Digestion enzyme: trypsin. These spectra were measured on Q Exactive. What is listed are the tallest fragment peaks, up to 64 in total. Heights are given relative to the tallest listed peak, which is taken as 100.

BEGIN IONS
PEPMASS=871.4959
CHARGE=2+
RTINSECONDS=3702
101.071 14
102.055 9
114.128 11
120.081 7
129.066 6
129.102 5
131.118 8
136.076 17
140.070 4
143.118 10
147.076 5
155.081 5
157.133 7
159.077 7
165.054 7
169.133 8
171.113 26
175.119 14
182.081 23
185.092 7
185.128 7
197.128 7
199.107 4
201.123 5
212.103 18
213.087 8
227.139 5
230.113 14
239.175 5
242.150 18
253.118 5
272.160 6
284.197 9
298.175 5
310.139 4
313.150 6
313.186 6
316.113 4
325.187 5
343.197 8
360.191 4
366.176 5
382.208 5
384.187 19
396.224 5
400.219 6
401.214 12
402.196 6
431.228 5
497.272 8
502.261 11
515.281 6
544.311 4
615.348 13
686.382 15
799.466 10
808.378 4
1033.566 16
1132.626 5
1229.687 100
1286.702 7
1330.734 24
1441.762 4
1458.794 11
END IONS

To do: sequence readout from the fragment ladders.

For the precursor at m/z 871.4959 in charge state 2+, the neutral mass is 1740.977 Da.

The y ions, taken from the C-terminus, build up from water plus a proton (19.018):
y1 175.119: +156.101 = R
y3 401.214: +226.095 = tentatively E + P, order unknown
y4 502.261: +101.047 = T
y5 615.348: +113.087 = L/I
y6 686.382: +71.034 = A
y7 799.466: +113.084 = L/I
y9 1033.566: +234.100 = tentatively A + Y, or F + S, or H + P, order unknown
y10 1132.626: +99.060 = V
y11 1229.687: +97.061 = P
y12 1330.734: +101.047 = T
y13 1458.794: +128.060 = Q
The whole peptide (MH+) lies 283.19 above the last y ion, matching a gap (residues unknown)

b ladder as read from the N-terminus, with a proton (1.007) as the base:
b2 171.113: +170.106 = tentatively A + V, or G + L/I, order unknown
b3 284.197: +113.084 = L/I

The steps fix [gap 170.106]LQTPV[gap 234.100]LALT[gap 226.095]R, where a mass stands for residues that they leave open. I and L are not distinguished.

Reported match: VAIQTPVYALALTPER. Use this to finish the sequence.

Gap 170.106 -> VA (170.106)
Gap 234.100 -> YA (234.100)
Gap 226.095 -> PE (226.095)
Its calculated mass is 1740.977 Da, and the precursor gives 1740.977.

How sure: confident
Labelled peaks:
1229.687	y11
171.113	b2
1330.734	y12
384.187	y3-NH3
242.150	int(IQ)
212.103	int(QT-H2O)
136.076	imm Y
1033.566	y9
686.382	y6
101.071	imm Q
175.119	y1
230.113	int(QT)
615.348	y5
401.214	y3
502.261	y4
1458.794	y13
799.466	y7
143.118	a2
284.197	b3
102.055	imm E
343.197	int(IQT)
169.133	int(PV-CO)
157.133	int(AI-CO)
185.128	int(AI)
197.128	int(PV)
313.186	int(AIQ)
431.228	int(PVYA)
325.187	int(IQT-H2O)
1132.626	y10
298.175	int(TPV)
199.107	int(TP)
1441.762	y13-NH3
360.191	int(PVY)
544.311	int(PVYAL)